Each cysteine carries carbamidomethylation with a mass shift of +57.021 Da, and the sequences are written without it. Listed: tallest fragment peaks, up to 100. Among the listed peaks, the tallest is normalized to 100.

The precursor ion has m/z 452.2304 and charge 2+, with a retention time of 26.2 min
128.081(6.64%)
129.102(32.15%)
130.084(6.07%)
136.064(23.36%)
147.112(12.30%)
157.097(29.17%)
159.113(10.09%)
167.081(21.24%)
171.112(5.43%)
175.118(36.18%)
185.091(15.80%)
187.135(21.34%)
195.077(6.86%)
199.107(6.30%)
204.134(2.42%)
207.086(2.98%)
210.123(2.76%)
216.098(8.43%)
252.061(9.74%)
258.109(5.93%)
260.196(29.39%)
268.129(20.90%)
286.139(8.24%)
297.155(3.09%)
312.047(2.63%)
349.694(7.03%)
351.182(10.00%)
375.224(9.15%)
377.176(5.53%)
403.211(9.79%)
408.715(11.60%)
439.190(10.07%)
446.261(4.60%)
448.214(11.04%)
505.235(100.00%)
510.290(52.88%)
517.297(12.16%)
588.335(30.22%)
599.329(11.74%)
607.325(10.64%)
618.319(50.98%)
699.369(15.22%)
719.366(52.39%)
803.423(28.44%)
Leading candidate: (ac)-AATLGSGER [0.99]
Theoretical neutral mass: 902.4458 Da; Matched intensity: 48%; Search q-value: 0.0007; Species: Homo sapiens; Measured neutral mass: 902.446 Da; Order taken from the database: A1-A2, S6-E8
Ion assignments:
175.12: y1
448.21: y4
505.24: y5
618.32: y6
719.37: y7
185.09: b2
286.14: b3
216.10: y4-NH3^2+
351.18: y7-H2O^2+
167.08: b2-H2O
268.13: b3-H2O
157.10: a2
171.11: int(LG)
Probable co-eluting peptide: VSQAAADLK, 2+, precursor 451.75. Ions: y1 147.11, y2 260.20, y3 375.22, y4 446.26, y5 517.30, y6 588.34, y8 803.42

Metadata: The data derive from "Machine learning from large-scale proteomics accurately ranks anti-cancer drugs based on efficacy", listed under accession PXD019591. The sample under study is from Homo sapiens. Cleaved with trypsin. MS/MS acquired on Q Exactive Plus.